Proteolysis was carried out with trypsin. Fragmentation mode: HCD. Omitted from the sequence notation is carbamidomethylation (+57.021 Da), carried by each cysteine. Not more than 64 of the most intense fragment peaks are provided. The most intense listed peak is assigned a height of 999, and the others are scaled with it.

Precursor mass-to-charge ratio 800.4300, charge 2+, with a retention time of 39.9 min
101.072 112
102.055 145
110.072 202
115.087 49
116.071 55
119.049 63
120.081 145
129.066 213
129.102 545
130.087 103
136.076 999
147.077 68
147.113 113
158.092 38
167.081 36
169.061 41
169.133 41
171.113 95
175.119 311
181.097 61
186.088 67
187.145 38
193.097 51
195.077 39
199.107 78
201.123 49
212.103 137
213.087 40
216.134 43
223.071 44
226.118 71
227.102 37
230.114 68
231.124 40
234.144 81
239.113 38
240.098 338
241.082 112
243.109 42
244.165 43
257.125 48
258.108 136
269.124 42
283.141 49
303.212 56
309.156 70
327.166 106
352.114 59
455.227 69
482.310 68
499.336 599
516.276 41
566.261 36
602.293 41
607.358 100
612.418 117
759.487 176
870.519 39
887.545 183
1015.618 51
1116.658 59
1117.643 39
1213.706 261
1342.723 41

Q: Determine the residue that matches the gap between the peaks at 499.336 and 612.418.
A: A difference of 113.082 is observed; it matches leucine or isoleucine (L/I), residue mass 113.084.

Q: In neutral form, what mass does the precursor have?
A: 1598.845 Da, which is the difference m/z − 1.00728 multiplied by 2.

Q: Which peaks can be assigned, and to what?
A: y4 at 499.336; b2-H2O at 240.098; y1 at 175.119; y10 at 1213.706; y7 at 887.545; y6 at 759.487; imm F at 120.081; a1 at 102.055; b2 at 258.108; y5 at 612.418; imm Q at 101.072; b2-NH3 at 241.082; int(PTQ) at 327.166; y10 2+ at 607.358; int(PT-CO) at 171.113; int(PT) at 199.107; int(PTQ-H2O) at 309.156; int(PTQQ) at 455.227; y4-NH3 at 482.310; a2 at 230.114; int(PT-H2O) at 181.097; y9 at 1116.658; y2 at 303.212; int(QQ) at 257.125; int(PTQQF) at 602.293; y7-NH3 at 870.519; y1-NH3 at 158.092; int(EP) at 227.102

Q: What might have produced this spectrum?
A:
1. EQEPTQQFIPVKR, probability 0.99

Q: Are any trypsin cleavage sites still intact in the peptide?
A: The missed-cleavage count is 1, with no cut after K12.

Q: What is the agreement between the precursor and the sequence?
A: The deviation from the calculated m/z of 800.4281 is +2.4 ppm.